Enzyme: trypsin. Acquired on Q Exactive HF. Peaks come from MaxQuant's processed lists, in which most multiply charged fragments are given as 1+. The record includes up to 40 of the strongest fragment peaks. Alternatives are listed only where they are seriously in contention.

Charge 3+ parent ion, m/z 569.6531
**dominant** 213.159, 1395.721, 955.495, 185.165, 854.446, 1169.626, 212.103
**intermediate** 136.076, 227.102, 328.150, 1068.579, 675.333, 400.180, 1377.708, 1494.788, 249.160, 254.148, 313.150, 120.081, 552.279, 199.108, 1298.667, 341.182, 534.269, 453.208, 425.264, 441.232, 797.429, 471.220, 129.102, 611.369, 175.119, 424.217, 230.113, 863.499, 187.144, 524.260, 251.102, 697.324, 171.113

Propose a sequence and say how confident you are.
LVVPETLTGGESVHLR, probability 99%

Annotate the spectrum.
b(2) = 213.159, y(13) = 1395.721, y(9) = 955.495, a(2) = 185.165, y(8) = 854.446, y(11) = 1169.626, int(PE) = 227.102, int(PET) = 328.150, y(10) = 1068.579, y(13)-H2O = 1377.708, y(14) = 1494.788, int(PE-CO) = 199.108, y(12) = 1298.667, int(ESVH) = 453.208, y(3) = 425.264, int(PETL) = 441.232, y(7) = 797.429, y(1) = 175.119

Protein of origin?
4-alpha-glucanotransferase DPE2 (DPE2, Q8RXD9), residues 102 to 117 (shared; other genes: 3).

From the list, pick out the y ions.
y1, y3, y7, y8, y9, y10, y11, y12, y13 and y14.

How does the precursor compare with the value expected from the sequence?
A theoretical m/z of 569.6527 puts the error at +0.7 ppm.